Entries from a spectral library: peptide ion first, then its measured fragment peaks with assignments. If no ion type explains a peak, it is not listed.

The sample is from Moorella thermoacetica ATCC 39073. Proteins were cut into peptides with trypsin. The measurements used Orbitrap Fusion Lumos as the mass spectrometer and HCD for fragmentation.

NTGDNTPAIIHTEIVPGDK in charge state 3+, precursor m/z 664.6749
{110.071, 12} imm(H)
{129.103, 9} y1-H2O
{130.086, 8} y1-NH3
{147.113, 12} y1
{169.097, 10} internal PA
{188.103, 28} a2
{198.089, 6} b2-H2O
{199.073, 5} b2-NH3
{216.098, 27} b2
{227.175, 11} internal II
{230.078, 7} internal DN
{251.152, 5} internal IH
{262.142, 7} y2
{270.110, 12} internal PGD
{282.182, 13} internal PAI
{319.162, 8} y3
{371.125, 5} b4-NH3
{388.150, 8} b4
{398.206, 9} y4-H2O
{416.215, 100} y4
{498.265, 8} y9++
{515.284, 10} y5
{532.328, 7} internal PAIIH
{611.333, 7} y6-NH3
{695.392, 31} y13++
{757.408, 7} y7
{858.453, 16} y8
{888.967, 5} y17++
{995.515, 19} y9
{1108.592, 15} y10
{1389.772, 10} y13
{1390.783, 11} y13 iso1
Estimated confidence: very strong, 99%

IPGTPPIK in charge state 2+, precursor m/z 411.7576
{129.102, 43} y1-H2O
{130.086, 32} y1-NH3
{147.113, 51} y1
{183.149, 9} a2
{256.127, 10} internal PGT
{260.197, 14} y2
{308.199, 11} internal PPI
{346.212, 24} y7-H2O++
{355.216, 100} y7++
{357.249, 12} y3
{454.303, 76} y4
{545.305, 62} b6-H2O
{563.317, 11} b6
{594.363, 16} y6-H2O
{612.372, 45} y6
{658.389, 25} b7-H2O
{709.427, 48} y7
Estimated confidence: very strong, 99%